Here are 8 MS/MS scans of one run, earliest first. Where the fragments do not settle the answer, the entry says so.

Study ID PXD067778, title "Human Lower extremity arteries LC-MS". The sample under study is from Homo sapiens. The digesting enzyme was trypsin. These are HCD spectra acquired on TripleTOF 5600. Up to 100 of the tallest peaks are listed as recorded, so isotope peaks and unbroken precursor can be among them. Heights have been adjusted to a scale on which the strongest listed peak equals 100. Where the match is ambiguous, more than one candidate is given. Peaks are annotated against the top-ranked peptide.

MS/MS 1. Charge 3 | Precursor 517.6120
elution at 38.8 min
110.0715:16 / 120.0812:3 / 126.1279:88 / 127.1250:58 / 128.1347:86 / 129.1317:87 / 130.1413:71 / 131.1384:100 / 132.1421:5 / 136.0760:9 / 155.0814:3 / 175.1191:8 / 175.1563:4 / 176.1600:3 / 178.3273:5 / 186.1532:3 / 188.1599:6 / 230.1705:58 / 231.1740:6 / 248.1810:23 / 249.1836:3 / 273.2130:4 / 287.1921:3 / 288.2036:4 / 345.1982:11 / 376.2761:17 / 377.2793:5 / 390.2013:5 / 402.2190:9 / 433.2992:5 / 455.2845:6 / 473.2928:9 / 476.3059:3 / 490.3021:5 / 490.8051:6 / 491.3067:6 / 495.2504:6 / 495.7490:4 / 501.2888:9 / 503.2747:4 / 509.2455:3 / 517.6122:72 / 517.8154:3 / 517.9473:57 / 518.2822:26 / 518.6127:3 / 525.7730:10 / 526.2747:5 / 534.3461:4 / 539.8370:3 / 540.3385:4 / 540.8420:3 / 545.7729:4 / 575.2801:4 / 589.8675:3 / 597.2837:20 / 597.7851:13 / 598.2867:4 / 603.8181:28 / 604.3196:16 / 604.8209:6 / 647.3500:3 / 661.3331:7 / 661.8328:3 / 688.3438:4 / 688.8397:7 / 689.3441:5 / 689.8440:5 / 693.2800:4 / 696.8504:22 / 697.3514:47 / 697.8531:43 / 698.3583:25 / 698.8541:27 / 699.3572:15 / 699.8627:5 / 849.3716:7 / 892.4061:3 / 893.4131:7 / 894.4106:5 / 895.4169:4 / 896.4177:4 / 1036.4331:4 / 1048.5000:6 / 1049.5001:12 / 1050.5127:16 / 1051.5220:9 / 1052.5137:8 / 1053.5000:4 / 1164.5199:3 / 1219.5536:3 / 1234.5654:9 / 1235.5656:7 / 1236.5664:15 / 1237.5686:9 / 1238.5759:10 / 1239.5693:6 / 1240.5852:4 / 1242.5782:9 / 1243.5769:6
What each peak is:
  126.1279 tag reporter
  127.1250 tag reporter
  128.1347 tag reporter
  129.1317 tag reporter
  130.1413 tag reporter
  131.1384 tag reporter
  132.1421 tag reporter M+1
  230.1705 tag ion
  231.1740 tag ion M+1
  345.1982 b1
  376.2761 y1
  377.2793 y1 M+1
  402.2190 b2
  433.2992 y2
  473.2928 a3
  501.2888 b3
  517.6122 p+++
  517.9473 p+++ M+1
  518.2822 p+++ M+2
  518.6127 p+++ M+3
  525.7730 y9++
  526.2747 y9++ M+1
  534.3461 y3
  603.8181 y11++
  604.3196 y11++ M+1
  604.8209 y11++ M+2
Peptide call: [TMT6plex]-DGVPGGPGETGK[TMT6plex] with a sodium ion in place of a proton (+21.982 Da) (unlocalised), 90%

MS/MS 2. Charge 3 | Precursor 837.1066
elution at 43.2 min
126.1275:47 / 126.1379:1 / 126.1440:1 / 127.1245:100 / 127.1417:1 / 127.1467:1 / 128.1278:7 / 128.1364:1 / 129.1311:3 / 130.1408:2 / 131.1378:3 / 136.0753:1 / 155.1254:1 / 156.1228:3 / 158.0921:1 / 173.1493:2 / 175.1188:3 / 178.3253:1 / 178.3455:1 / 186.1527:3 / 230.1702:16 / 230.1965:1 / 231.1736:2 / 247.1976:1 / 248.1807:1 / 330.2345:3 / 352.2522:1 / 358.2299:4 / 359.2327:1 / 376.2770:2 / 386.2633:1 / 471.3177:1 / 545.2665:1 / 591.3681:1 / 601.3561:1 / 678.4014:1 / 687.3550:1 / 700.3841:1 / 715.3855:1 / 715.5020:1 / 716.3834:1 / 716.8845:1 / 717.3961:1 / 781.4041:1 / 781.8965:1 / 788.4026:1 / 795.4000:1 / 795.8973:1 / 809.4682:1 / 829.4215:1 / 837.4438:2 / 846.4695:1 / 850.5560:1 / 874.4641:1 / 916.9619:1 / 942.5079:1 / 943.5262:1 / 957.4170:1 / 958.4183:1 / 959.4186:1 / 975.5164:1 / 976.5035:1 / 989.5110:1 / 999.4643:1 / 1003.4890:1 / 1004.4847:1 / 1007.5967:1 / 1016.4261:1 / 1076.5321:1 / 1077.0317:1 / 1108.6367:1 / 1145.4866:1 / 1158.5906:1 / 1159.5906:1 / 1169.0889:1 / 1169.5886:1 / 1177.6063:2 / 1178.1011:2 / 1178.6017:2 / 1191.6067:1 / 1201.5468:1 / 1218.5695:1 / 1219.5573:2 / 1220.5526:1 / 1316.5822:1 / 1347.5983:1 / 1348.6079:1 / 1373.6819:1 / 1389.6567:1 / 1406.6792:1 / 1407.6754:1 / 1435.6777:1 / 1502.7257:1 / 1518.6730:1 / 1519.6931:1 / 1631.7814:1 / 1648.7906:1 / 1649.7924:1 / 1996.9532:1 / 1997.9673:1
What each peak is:
  126.1275 tag reporter
  127.1245 tag reporter
  128.1278 tag reporter
  128.1364 tag reporter
  129.1311 tag reporter
  130.1408 tag reporter
  131.1378 tag reporter
  136.0753 imm(Y)
  230.1702 tag ion
  231.1736 tag ion M+1
  330.2345 a1
  358.2299 b1
  359.2327 b1 M+1
  376.2770 y1
  591.3681 y3
  678.4014 y4
  687.3550 b7++
  715.5020 b2
  795.4000 b9++
  795.8973 b9++ M+1
  850.5560 a3
  1003.4890 b13++
  1007.5967 b4
  1076.5321 y14++
  1077.0317 y14++ M+1
  1373.6819 b7
  1502.7257 y11
  1631.7814 y12
Peptide call: [TMT6plex]-QK[TMT6plex]YEESQSELESSQK[TMT6plex] with a sodium ion in place of a proton (+21.982 Da); the site is not settled, 90%

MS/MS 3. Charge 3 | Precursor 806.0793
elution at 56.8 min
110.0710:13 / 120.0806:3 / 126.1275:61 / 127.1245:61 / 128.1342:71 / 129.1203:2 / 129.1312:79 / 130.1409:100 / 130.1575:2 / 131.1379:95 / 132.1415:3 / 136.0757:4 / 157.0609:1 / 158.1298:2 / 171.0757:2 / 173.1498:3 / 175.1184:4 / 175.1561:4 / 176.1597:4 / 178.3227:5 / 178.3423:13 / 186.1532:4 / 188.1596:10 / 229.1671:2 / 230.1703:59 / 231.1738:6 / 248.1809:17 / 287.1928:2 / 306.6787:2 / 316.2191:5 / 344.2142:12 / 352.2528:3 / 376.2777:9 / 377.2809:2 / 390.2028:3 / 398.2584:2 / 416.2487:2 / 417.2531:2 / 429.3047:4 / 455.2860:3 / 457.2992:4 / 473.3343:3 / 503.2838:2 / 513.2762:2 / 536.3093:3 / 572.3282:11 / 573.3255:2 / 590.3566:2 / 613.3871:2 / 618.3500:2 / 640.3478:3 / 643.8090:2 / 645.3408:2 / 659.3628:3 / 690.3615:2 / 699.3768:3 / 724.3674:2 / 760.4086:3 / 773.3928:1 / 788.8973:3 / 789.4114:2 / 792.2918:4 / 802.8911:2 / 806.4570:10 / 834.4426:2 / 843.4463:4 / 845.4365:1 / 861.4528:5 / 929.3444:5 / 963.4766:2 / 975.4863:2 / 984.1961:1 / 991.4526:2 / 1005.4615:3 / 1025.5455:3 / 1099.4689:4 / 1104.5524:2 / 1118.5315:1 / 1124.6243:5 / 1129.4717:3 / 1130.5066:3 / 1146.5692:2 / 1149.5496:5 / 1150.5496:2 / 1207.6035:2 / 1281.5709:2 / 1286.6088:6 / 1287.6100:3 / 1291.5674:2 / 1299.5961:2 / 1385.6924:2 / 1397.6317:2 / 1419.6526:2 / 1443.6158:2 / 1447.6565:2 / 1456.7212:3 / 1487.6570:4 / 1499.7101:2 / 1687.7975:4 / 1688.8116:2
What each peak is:
  110.0710 imm(H)
  126.1275 tag reporter
  127.1245 tag reporter
  128.1342 tag reporter
  129.1312 tag reporter
  130.1409 tag reporter
  131.1379 tag reporter
  132.1415 tag reporter M+1
  136.0757 imm(Y)
  230.1703 tag ion
  231.1738 tag ion M+1
  316.2191 a1
  344.2142 b1
  376.2777 y1
  377.2809 y1 M+1
  429.3047 a2
  457.2992 b2
  536.3093 y2
  572.3282 b3
  643.8090 y8++
  659.3628 b4
  699.3768 y3
  760.4086 b5
  802.8911 b13++
  843.4463 b6-H2O
  861.4528 b6
  963.4766 y5
  1149.5496 y7
  1150.5496 y7 M+1
  1286.6088 y8
  1287.6100 y8 M+1
  1385.6924 y9
  1456.7212 y10
Peptide call: [TMT6plex]-NLDSTTVAVHGEEIYC[Carbamidomethyl]K[TMT6plex], carrying a sodium ion in place of a proton (+21.982 Da) at an undetermined site, 90%

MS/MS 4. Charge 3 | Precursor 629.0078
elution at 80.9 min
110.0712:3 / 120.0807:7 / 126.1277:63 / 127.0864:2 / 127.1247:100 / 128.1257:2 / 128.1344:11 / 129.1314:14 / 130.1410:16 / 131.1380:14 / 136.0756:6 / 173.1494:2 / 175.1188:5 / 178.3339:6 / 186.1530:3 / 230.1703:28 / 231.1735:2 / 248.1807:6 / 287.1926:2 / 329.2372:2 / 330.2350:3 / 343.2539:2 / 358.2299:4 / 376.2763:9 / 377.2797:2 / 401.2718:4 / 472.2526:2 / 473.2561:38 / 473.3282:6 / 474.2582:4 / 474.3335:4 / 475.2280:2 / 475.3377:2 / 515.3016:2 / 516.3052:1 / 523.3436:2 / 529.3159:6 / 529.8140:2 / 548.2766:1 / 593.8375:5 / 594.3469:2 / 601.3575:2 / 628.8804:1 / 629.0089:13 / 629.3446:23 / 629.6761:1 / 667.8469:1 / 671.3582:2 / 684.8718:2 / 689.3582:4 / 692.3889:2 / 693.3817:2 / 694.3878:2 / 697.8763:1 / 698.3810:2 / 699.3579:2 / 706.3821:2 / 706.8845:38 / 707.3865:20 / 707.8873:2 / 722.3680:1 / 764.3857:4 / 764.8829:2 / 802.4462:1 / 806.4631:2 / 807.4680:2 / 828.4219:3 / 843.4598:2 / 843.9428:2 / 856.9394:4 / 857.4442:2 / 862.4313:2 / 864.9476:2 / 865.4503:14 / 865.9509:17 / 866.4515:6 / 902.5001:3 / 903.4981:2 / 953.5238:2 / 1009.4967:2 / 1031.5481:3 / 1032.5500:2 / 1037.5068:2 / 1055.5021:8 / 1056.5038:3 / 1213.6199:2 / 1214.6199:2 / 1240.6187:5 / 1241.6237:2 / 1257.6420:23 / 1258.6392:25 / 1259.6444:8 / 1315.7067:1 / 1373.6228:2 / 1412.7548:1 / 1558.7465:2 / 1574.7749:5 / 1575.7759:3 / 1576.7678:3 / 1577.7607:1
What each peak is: no assignments
Peptide call: unknown

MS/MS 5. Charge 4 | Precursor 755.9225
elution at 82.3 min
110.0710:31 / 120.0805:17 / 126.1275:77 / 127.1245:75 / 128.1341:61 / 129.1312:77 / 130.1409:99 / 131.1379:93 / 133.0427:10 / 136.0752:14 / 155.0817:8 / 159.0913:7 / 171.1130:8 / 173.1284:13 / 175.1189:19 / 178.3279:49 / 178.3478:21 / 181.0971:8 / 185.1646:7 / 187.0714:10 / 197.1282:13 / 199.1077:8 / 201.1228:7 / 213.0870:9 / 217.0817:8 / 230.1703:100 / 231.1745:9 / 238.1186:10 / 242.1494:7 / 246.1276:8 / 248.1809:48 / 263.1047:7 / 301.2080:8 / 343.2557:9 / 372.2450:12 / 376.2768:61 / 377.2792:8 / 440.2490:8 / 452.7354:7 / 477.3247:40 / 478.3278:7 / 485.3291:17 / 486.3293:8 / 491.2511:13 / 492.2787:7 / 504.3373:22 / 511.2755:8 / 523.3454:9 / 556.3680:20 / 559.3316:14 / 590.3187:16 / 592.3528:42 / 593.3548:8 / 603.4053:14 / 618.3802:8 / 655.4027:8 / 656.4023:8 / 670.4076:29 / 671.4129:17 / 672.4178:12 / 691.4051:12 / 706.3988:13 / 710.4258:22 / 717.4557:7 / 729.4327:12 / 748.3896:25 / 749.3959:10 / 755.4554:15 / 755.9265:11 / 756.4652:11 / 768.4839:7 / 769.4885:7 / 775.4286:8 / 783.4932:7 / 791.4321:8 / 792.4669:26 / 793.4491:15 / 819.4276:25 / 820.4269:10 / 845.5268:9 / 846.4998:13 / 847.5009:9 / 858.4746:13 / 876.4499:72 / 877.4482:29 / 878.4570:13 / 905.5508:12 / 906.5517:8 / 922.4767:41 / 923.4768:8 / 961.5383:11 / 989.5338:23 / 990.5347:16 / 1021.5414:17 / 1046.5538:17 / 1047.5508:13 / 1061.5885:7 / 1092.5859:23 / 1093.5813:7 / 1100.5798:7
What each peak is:
  126.1275 tag reporter
  127.1245 tag reporter
  128.1341 tag reporter
  129.1312 tag reporter
  130.1409 tag reporter
  131.1379 tag reporter
  133.0427 imm(C(cam))
  230.1703 tag ion
  231.1745 tag ion M+1
  242.1494 internal-AGI
  376.2768 y1
  377.2792 y1 M+1
  440.2490 internal-PTIQ
  477.3247 y2
  478.3278 y2 M+1
  491.2511 b2
  590.3187 b3
  592.3528 y3
  593.3548 y3 M+1
  748.3896 b5
  749.3959 b5 M+1
  791.4321 a6
  792.4669 y5
  819.4276 b6
  820.4269 b6 M+1
  876.4499 b7
  877.4482 b7 M+1
  878.4570 b7 M+2
  905.5508 y6
  906.5517 y6 M+1
  961.5383 a8
  989.5338 b8
  990.5347 b8 M+1
  1046.5538 b9
  1047.5508 b9 M+1
Peptide call: [TMT6plex]-C[Carbamidomethyl]TVTGAGIGPTIQIGEETVITVDTK[TMT6plex] selected as M+2, 98%

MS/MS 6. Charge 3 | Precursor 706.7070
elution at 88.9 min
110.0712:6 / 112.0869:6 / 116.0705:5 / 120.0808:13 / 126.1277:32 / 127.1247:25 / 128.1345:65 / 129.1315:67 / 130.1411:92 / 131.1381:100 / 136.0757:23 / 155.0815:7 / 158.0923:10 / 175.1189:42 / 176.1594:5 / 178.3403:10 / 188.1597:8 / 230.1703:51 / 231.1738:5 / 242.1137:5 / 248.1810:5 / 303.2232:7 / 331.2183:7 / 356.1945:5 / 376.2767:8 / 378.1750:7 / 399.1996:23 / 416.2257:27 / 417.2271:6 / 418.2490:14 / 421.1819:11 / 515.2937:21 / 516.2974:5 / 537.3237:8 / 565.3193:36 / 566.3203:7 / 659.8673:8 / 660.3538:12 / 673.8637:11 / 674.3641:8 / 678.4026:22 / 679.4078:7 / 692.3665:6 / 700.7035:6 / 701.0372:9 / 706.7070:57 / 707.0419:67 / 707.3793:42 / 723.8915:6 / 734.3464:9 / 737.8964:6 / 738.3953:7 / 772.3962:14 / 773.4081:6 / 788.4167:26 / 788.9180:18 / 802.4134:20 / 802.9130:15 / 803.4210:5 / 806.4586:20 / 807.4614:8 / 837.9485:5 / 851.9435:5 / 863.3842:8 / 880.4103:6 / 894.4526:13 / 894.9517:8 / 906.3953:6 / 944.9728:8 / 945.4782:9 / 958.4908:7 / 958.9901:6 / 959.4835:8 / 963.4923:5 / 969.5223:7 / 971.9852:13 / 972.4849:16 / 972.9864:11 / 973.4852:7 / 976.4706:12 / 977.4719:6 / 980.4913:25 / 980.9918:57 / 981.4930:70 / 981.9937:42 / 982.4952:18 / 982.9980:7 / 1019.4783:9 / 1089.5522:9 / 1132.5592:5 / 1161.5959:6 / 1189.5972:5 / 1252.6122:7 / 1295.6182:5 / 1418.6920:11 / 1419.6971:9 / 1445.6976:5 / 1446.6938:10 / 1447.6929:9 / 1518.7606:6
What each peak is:
  112.0869 imm(R-NH3)
  120.0808 imm(F)
  126.1277 tag reporter
  127.1247 tag reporter
  128.1345 tag reporter
  129.1315 tag reporter
  130.1411 tag reporter
  131.1381 tag reporter
  136.0757 imm(Y)
  155.0815 internal-PG
  158.0923 y1-NH3
  175.1189 y1
  230.1703 tag ion
  231.1738 tag ion M+1
  242.1137 internal-PGS
  303.2232 a1
  331.2183 b1
  399.1996 y4-NH3
  416.2257 y4
  417.2271 y4 M+1
  418.2490 b2
  515.2937 y5
  516.2974 y5 M+1
  537.3237 a3
  565.3193 b3
  566.3203 b3 M+1
  678.4026 b4
  679.4078 b4 M+1
  700.7035 p-H2O+++
  701.0372 p-NH3+++
  706.7070 p+++
  707.0419 p+++ M+1
  707.3793 p+++ M+2
  772.3962 y7
  806.4586 b5
  807.4614 b5 M+1
  894.4526 y15++
  894.9517 y15++ M+1
  906.3953 y8-NH3
  969.5223 b6
  1019.4783 y9-NH3
  1132.5592 y10-NH3
  1295.6182 y11-NH3
Peptide call: [TMT6plex]-TSFIQYLLEQEVPGSR with a sodium ion in place of a proton (+21.982 Da); the site is not settled, 90%

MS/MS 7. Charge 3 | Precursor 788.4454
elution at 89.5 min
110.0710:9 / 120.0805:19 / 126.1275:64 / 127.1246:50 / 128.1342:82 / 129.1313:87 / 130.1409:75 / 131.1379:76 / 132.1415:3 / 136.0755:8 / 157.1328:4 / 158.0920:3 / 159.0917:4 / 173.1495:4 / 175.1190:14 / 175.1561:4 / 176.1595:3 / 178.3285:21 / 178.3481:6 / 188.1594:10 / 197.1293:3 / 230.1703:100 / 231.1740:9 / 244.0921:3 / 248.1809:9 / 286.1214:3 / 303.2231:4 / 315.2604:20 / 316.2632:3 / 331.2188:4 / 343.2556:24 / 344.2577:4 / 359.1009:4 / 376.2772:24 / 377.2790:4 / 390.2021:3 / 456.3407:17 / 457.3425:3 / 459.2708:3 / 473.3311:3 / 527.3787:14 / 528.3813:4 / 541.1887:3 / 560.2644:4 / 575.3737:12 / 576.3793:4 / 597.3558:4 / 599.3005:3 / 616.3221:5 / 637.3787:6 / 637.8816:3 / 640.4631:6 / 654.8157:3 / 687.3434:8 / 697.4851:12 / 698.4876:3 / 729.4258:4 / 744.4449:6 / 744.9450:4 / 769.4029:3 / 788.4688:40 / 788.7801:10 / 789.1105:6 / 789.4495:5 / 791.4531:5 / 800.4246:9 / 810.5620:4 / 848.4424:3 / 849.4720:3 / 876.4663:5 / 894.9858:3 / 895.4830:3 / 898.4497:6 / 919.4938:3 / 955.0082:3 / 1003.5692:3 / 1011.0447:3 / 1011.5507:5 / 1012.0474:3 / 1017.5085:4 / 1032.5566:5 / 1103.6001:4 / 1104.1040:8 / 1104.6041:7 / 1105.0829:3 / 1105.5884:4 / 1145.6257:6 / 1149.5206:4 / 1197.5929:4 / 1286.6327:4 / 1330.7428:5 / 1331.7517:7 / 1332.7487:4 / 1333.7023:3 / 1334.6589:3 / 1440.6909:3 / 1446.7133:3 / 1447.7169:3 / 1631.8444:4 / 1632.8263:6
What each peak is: no assignments
Peptide call: unknown

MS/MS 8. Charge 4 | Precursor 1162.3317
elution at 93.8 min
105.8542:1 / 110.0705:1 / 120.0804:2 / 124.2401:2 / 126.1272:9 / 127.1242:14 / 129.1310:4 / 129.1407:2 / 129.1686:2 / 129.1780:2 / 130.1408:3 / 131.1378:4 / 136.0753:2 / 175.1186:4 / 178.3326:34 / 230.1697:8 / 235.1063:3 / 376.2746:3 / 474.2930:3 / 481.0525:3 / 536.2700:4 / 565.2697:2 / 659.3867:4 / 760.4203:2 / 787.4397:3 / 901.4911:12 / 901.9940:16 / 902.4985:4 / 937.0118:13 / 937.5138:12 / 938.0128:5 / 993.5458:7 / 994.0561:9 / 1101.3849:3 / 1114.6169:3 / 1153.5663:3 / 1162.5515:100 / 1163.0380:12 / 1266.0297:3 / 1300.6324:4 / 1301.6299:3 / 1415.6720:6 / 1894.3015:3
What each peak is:
  120.0804 imm(F)
  126.1272 tag reporter
  127.1242 tag reporter
  129.1310 tag reporter
  129.1407 tag reporter
  130.1408 tag reporter
  131.1378 tag reporter
  175.1186 y1
  230.1697 tag ion
  474.2930 b2
  536.2700 y4
  760.4203 b5
  787.4397 b10++
  901.4911 b12++
  901.9940 b12++ M+1
  902.4985 b12++ M+2
  937.0118 b13++
  937.5138 b13++ M+1
  938.0128 b13++ M+2
  993.5458 b14++
  994.0561 b14++ M+1
  1114.6169 b16++
  1153.5663 y9
  1300.6324 y10
  1301.6299 y10 M+1
  1415.6720 y11
Peptide call: [TMT6plex]-MLGQTPTK[TMT6plex]EELDAIIEEVDEDGSGTIDFEEFLVMMVR selected as M+1, 90%